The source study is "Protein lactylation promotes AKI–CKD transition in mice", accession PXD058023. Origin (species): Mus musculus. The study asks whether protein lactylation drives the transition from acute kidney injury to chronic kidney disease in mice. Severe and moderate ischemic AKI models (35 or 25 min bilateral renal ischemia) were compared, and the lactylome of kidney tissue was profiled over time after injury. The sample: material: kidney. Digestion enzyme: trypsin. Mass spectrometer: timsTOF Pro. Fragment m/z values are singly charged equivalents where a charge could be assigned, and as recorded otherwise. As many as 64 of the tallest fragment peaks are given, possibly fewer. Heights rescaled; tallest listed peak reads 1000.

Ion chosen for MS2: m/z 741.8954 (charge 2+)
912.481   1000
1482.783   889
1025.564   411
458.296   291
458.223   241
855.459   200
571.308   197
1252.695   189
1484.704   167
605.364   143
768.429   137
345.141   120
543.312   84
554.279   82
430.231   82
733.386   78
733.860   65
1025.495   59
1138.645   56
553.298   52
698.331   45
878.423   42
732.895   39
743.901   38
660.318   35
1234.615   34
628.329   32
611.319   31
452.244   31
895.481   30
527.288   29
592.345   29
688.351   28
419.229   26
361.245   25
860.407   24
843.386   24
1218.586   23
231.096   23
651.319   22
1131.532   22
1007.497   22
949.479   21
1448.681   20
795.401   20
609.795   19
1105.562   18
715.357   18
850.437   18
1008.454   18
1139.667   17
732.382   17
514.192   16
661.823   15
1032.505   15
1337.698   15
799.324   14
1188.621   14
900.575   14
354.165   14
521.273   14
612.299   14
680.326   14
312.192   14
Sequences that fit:
1) TENLLGSYFPK(hib)K | 85%
2) another sequence or form | 15%
Bond coverage: 9 of 11; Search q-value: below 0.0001; From protein: Proteasome activator complex subunit 1 (Psme1, P97371); Protein positions: 25-36; Protein's organism: Mus musculus; Order not fixed by the main ion series: T1-E2, K11-K12
Identified fragments: 361.245 (y2+), 458.296 (y3+), 605.364 (y4+), 768.429 (y5+), 855.459 (y6+), 912.481 (y7+), 1025.564 (y8+), 1138.645 (y9+), 1252.695 (y10+), 231.096 (b2+), 345.141 (b3+), 458.223 (b4+), 571.308 (b5+), 628.329 (b6+), 715.357 (b7+), 878.423 (b8+), 1025.495 (b9+), 419.229 (y6-H2O++), 553.298 (b5-H2O+), 554.279 (b5-NH3+), 698.331 (b7-NH3+), 860.407 (b8-H2O+), 430.231 (a4+), 543.312 (a5+), 732.895 (precursor-H2O++), 733.386 (precursor-NH3++), 1482.783 (precursor+), 312.192 (internal PK(hib))